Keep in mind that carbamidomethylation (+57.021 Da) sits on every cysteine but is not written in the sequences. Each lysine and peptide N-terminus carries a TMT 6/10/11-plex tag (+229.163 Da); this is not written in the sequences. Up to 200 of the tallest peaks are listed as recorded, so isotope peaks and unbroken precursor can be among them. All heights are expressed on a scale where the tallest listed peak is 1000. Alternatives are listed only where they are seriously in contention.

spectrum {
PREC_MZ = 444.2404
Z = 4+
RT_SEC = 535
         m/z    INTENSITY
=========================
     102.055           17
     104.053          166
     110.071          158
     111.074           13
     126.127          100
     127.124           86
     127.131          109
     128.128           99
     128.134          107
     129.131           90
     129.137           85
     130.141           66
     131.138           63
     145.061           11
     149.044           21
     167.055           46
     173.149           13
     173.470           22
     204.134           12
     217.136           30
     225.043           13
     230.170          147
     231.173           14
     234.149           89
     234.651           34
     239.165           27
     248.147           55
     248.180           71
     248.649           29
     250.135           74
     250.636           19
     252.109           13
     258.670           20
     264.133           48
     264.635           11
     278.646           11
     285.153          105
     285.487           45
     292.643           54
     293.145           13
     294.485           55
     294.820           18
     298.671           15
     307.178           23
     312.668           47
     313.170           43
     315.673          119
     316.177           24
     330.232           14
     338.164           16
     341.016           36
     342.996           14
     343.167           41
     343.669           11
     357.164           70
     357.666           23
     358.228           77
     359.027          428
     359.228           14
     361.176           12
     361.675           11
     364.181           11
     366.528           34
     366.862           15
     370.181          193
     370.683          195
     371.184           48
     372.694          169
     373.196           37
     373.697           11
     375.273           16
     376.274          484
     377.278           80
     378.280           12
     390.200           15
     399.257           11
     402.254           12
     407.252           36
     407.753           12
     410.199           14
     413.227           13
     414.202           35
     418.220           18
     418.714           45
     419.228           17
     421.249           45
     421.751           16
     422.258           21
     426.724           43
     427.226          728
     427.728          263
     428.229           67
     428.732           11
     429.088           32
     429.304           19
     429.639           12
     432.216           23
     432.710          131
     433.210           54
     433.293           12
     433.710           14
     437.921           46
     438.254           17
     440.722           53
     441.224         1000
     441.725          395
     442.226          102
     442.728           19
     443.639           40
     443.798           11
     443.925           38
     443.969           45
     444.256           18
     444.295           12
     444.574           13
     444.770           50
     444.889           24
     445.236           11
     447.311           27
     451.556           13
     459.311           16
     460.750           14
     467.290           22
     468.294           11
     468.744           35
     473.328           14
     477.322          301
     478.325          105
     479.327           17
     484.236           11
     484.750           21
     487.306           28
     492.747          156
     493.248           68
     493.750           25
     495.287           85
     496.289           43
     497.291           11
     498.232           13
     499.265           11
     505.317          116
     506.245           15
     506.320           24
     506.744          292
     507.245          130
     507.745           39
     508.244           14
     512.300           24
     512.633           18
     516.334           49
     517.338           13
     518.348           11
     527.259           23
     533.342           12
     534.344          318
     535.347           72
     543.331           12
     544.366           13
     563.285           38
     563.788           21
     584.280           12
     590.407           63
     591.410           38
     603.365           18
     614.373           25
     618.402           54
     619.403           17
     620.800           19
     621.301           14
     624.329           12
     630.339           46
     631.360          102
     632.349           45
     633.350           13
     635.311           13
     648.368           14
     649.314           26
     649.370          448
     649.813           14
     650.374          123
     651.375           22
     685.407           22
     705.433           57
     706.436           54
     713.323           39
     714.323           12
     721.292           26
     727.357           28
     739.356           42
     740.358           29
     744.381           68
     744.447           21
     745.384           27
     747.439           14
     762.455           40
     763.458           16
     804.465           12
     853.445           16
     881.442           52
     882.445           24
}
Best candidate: REDNHMIN[+0.9840]GTK
Assignment confidence: 0.90
Competing matches: nothing close
Modifications: deamidation on N8; Protein match: HTH APSES-type domain-containing protein (CTHT_0051480, G0SDE3)
What each peak is: 376.274 y1, 477.322 y2, 239.165 y2^2, 534.344 y3, 649.370 y4, 762.455 y5, 630.339 b3, 315.673 b3^2, 744.381 b4, 372.694 b4^2, 881.442 b5, 441.224 b5^2, 294.485 b5^3, 506.744 b6^2, 338.164 b6^3, 563.285 b7^2, 620.800 b8^2, 414.202 b8^3, 649.314 b9^2, 459.311 y2-18, 516.334 y3-18, 258.670 y3-18^2, 631.360 y4-18, 632.349 y4-17, 744.447 y5-18, 727.357 b4-17, 364.181 b4-17^2, 432.216 b5-18^2, 432.710 b5-17^2, 498.232 b6-17^2, 853.445 a5, 252.109 internal NH, 102.055 Imm-E, 104.053 Imm-M, 110.071 Imm-H, 230.170 whole tag, 126.127 reporter, 127.124 reporter, 127.131 reporter, 128.128 reporter, 128.134 reporter, 129.131 reporter, 129.137 reporter, 130.141 reporter, 131.138 reporter, 111.074 Imm-H 13C, 231.173 whole tag 13C, 294.820 b5^3 13C, 316.177 b3^2 13C, 373.196 b4^2 13C, 373.697 b4^2 13C2, 377.278 y1 13C, 378.280 y1 13C2, 433.210 b5-17^2 13C, 433.710 b5-17^2 13C2, 441.725 b5^2 13C, 442.226 b5^2 13C2, 442.728 b5^2 13C3, 478.325 y2 13C, 479.327 y2 13C2, 507.245 b6^2 13C, 507.745 b6^2 13C2, 508.244 b6^2 13C3, 517.338 y3-18 13C, 535.347 y3 13C, 563.788 b7^2 13C, 621.301 b8^2 13C, 633.350 y4-17 13C, 649.813 b9^2 13C, 650.374 y4 13C, 651.375 y4 13C2, 745.384 b4 13C, 763.458 y5 13C, 882.445 b5 13C

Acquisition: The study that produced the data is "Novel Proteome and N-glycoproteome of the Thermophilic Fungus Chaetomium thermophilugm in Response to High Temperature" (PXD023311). Organism: Thermochaetoides thermophila. The sample: strain: CGMCC 3.17990; material: mycelium; medium: CCM medium; time: 3 days growth; temperature: 30, 50 and 55 °C mixed in one TMT set; fraction: 7. Digested with trypsin. Fragmentation by HCD; spectra measured on Q Exactive Plus.